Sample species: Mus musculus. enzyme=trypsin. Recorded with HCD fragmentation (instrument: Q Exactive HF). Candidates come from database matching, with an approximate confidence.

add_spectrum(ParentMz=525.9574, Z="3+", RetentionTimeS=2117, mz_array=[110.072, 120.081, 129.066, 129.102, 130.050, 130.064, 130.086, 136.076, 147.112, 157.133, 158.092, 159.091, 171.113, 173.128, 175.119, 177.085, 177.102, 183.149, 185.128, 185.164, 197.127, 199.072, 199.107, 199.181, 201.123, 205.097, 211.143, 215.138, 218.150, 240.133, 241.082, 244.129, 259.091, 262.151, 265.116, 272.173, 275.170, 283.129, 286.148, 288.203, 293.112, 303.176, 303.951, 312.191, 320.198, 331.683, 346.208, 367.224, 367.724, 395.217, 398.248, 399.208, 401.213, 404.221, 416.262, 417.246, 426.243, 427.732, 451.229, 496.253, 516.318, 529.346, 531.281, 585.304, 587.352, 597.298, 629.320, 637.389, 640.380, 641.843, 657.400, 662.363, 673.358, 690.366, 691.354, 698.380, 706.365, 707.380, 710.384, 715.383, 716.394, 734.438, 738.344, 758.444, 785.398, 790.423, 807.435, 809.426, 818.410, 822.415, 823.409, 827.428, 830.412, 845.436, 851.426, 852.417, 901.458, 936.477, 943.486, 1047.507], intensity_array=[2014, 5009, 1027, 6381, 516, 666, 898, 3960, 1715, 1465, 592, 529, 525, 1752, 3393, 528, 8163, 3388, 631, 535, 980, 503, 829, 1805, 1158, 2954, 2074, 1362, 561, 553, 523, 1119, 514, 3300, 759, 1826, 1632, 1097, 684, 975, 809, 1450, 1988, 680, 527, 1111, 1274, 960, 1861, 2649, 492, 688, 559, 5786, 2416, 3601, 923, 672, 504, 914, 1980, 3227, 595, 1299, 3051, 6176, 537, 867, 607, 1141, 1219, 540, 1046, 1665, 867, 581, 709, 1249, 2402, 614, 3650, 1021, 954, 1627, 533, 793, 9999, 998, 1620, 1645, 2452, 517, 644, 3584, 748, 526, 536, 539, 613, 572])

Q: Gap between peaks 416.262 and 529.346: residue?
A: Difference 113.084, in line with leucine or isoleucine (L/I) (residue mass 113.084).

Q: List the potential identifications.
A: GAIREYQTQLIQR [firm, 99%]

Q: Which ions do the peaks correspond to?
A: 129.066 = b2+ | 136.076 = Imm-Y | 158.092 = y1-NH3+ | 175.119 = y1+ | 286.148 = y2-NH3+ | 303.176 = y2+ | 398.248 = b4+ | 416.262 = y3+ | 451.229 = b8-H2O++ | 529.346 = y4+ | 640.380 = y5-NH3+ | 657.400 = y5+ | 662.363 = a6+ | 690.366 = b6+ | 758.444 = y6+ | 818.410 = b7+ | 901.458 = b8-H2O+ | 1047.507 = b9+

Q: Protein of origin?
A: Cytoplasmic dynein 1 heavy chain 1 (Dync1h1, Q9JHU4), residues 597 to 609.

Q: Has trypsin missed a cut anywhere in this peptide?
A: Yes; the enzyme missed 1, after R4.

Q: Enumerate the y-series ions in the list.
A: y1, y2, y3, y4, y5 and y6.